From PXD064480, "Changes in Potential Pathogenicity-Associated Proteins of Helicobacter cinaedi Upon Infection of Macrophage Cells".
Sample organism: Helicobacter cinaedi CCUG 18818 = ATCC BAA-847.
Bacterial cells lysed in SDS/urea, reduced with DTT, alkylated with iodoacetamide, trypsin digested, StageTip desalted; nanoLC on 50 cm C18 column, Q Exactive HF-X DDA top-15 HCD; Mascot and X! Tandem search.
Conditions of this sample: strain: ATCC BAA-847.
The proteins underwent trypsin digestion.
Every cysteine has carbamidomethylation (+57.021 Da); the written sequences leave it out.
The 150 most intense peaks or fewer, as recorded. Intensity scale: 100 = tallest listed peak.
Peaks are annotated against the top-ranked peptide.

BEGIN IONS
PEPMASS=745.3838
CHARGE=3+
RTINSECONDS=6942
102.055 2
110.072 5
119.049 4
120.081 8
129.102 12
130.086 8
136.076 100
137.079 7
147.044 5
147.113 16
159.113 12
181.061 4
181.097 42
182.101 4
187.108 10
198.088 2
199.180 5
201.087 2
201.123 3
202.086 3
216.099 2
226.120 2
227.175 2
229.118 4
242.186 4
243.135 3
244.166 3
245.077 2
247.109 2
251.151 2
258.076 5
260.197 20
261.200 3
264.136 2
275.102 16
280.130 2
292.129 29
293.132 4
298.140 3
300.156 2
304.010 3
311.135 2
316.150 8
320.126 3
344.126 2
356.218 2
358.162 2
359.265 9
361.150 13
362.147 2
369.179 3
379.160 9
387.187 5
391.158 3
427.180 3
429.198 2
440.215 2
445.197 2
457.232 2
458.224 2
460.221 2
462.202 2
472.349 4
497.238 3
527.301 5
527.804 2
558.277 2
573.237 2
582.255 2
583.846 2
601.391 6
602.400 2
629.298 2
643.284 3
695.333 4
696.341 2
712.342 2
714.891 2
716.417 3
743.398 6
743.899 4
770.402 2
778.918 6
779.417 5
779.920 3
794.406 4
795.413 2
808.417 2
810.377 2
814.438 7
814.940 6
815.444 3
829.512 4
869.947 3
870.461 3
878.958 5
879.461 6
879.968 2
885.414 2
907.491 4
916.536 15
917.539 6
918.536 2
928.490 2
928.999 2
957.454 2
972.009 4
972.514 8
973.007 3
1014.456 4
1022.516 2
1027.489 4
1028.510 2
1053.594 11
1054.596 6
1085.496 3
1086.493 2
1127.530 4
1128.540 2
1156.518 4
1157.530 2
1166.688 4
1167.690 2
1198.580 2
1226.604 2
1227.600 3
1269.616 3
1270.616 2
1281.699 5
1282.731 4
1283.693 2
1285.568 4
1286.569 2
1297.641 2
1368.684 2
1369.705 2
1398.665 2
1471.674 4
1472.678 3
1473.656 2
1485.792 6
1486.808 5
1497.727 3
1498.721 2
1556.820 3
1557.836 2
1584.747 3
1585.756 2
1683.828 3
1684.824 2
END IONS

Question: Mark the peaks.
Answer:
136.076	imm. Y
292.129	b2
260.197	y2
275.102	b2-NH3
147.113	y1
916.536	y8
361.150	b3-H2O
129.102	y1-H2O
159.113	int SV-CO
1053.594	y9
187.108	int SV
359.265	y3
379.160	b3
316.150	int SVE
130.086	y1-NH3
972.514	y18++ M+1
120.081	imm. F
137.079	imm. Y M+1
814.438	y15++
1054.596	y9 M+1
814.940	y15++ M+1
778.918	y14++
917.539	y8 M+1
601.391	y5
879.461	y16++ M+1
743.398	y13++
1485.792	y13
1281.699	y11
779.417	y14++ M+1
387.187	int SVEA
878.958	y16++
110.072	imm. H
1486.808	y13 M+1
527.301	y9++
242.186	y2-H2O
972.009	y18++
229.118	int VE
472.349	y4
743.899	y13++ M+1
293.132	b2 M+1
391.158	int AGFD
716.417	y6
1556.820	y14
298.140	int SVE-H2O
320.126	int GFD
779.920	y14++ M+2
869.947	y16-H2O++
973.007	y18++ M+2
261.200	y2 M+1
815.444	y15++ M+2
201.123	int SI
243.135	int EI
245.077	int DE
102.055	imm. E
527.804	y9++ M+1
460.221	b4-H2O
300.156	int VEA
928.490	y17++
1557.836	y14 M+1
928.999	y17++ M+1
264.136	a2
201.087	int EA
714.891	y12++
198.088	int QS-H2O
251.151	int LH
216.099	int QS
457.232	int DEIV
358.162	int IDE
918.536	y8 M+2
770.402	y14-NH3++
602.400	y5 M+1
583.846	y10++
879.968	y16++ M+2

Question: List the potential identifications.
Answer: YQSVEAAGFDLHSIDEIVLK (confidence 99%)